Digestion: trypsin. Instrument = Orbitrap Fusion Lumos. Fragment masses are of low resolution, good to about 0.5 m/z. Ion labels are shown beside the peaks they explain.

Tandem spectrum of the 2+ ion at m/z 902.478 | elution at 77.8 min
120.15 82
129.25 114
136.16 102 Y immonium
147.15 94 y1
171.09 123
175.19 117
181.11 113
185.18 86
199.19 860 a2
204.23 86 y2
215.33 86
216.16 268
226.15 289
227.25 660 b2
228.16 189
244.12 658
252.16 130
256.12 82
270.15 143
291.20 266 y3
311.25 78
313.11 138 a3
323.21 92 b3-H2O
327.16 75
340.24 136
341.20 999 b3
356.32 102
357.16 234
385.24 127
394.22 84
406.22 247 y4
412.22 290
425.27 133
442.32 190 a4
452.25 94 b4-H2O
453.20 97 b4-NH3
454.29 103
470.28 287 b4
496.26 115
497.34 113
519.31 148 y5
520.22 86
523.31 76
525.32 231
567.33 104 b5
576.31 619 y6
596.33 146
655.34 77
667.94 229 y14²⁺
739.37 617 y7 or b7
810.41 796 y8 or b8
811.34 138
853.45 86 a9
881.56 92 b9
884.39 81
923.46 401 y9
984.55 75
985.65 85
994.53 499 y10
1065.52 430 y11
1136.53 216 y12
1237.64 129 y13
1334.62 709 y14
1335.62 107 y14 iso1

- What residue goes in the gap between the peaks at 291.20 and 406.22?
  The gap amounts to 115.02; the matching residue is aspartate (D) at residue mass 115.03.

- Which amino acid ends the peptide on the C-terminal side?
  Lysine (K).

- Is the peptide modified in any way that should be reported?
  Negative.

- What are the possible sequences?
  LLNEPTAAAIAYGLDSGK
Certainty: firm, 99%

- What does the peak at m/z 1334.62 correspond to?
  The peak at m/z 1334.62 is y14: the last 14 residues (PTAAAIAYGLDSGK), charge 1+.